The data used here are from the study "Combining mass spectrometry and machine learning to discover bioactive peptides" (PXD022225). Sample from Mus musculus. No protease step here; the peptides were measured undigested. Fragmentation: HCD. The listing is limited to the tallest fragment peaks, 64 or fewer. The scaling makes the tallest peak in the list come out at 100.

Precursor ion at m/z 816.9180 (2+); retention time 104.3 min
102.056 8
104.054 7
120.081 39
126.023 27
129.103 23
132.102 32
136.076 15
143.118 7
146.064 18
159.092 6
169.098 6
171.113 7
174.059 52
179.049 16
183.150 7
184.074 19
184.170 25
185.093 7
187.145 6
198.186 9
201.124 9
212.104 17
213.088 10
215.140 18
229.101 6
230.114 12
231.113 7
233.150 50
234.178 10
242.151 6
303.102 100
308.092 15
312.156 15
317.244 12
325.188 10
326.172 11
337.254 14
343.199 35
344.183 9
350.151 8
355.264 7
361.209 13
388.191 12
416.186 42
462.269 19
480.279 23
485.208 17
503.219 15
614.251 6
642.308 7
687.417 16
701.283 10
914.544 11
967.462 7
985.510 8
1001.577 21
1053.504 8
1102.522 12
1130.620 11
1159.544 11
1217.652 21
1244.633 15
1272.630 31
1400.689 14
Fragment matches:
303.102  b2
174.059  b1
233.150  y2
416.186  b3
343.199  y3-H2O
132.102  y1
1272.630  b11
1001.577  y9
1217.652  y11
146.064  a1
215.140  y2-H2O
485.208  b4-H2O
212.104  int(QT-H2O)
687.417  y6
503.219  b4
1244.633  a11
1400.689  b12
361.209  y3
388.191  a3
1102.522  b9
230.114  int(QT)
1130.620  y10
914.544  y8
1159.544  b10
701.283  b6-H2O
344.183  y3-NH3
201.124  int(LS)
102.056  Imm-E
143.118  int(GI-CO)
104.054  Imm-M
171.113  int(GI)
242.151  int(IQ)
614.251  b5-H2O
Putative IDs:
1. [+42.0106]-MELSESVQRGIQTL, almost certain, 99%
Modifications: acetylation on the N-terminus; Theoretical neutral mass: 1631.8189 Da; Precursor mass error: +1.6 ppm; Intensity explained: 62%; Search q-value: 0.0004; From protein: COMM domain-containing protein 3 (Commd3, Q63829); Position in protein: 1-14; Order not shown by the fragments: V7-Q8